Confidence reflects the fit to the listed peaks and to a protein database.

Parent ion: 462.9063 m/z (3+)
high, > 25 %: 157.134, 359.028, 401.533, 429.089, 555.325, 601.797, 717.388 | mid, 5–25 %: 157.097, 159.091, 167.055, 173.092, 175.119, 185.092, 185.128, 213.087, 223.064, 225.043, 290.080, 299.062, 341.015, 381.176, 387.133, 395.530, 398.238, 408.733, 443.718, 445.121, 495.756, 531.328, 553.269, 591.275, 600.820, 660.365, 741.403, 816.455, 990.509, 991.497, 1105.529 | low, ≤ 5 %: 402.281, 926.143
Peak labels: a2 at 157.13, y1 at 175.12, b2 at 185.13, int(PDC[+71.0371]) at 387.13, y10(3+) at 401.53, y3 at 402.28, y7(2+) at 408.73, y8(2+) at 495.76, y4 at 531.33, y9(2+) at 553.27, y10(2+) at 601.80, y5 at 660.37, y6 at 717.39, y7 at 816.46, y8 at 990.51, y9 at 1105.53
Top candidate: LAPDC[+71.0371]VGEEVKR
Confidence: probable
Modified residues: propionamide on C5
Mass error: -0.2 ppm
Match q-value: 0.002
Organism: Aquifex aeolicus
Measured neutral mass: 1385.697 Da

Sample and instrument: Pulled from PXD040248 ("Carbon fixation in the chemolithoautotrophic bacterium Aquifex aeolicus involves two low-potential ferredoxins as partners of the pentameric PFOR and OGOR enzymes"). Taxonomy: Aquifex aeolicus. Sample details: strain: VF5; material: cells; medium: SME mineral medium with H2/CO2 and thiosulfate; time: late exponential phase; extract: soluble fraction. Enzyme used for proteolysis: trypsin. Instrument: Q Exactive, HCD.